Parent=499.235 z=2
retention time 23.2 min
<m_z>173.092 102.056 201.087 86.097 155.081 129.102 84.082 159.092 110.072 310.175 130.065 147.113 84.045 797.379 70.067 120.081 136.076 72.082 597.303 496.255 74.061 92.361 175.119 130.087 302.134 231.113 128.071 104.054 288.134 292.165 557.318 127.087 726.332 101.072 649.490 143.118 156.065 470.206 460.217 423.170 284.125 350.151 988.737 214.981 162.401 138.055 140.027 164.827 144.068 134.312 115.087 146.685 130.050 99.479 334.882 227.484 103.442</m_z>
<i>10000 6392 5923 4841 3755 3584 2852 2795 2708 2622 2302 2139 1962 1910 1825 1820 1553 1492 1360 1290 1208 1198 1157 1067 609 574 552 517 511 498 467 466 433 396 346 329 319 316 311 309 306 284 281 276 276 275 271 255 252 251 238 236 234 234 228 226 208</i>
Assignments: [(147.113, "y1+"), (310.175, "y2+"), (496.255, "y3+"), (597.303, "y4+"), (797.379, "y6+"), (201.087, "b2+"), (129.102, "y1-H2O+"), (130.087, "y1-NH3+"), (292.165, "y2-H2O+"), (173.092, "a2+"), (284.125, "int AET-H2O"), (302.134, "int AET"), (84.045, "immonium E-H2O"), (84.082, "immonium K-NH3"), (102.056, "immonium E"), (136.076, "immonium Y"), (159.092, "immonium W")]
Possible peptides:
1. AEAETWYK | 0.99
Elemental formula: C46H64N10O15
Calculated monoisotopic mass: 996.4553 Da
Matched intensity: 59%
Cleavages seen: 5 of 7

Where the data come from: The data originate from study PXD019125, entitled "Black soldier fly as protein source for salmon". The sample comes from Salmo salar. The study tested how diets with graded levels of black soldier fly larvae meal or paste, replacing part of the protein of a fishmeal and plant protein control diet, affect gut health, immune response and the skin mucus proteome of pre-smolt Atlantic salmon. Seven diets (two controls, three larvae meal levels, two larvae paste levels) were fed to triplicate tanks for seven weeks, and skin mucus from three fish per diet was analysed by label-free proteomics. Sample details: material: skin mucus; time: 7 weeks of feeding. Protein cleavage by trypsin. The instrument was Q Exactive, and the fragmentation method was HCD.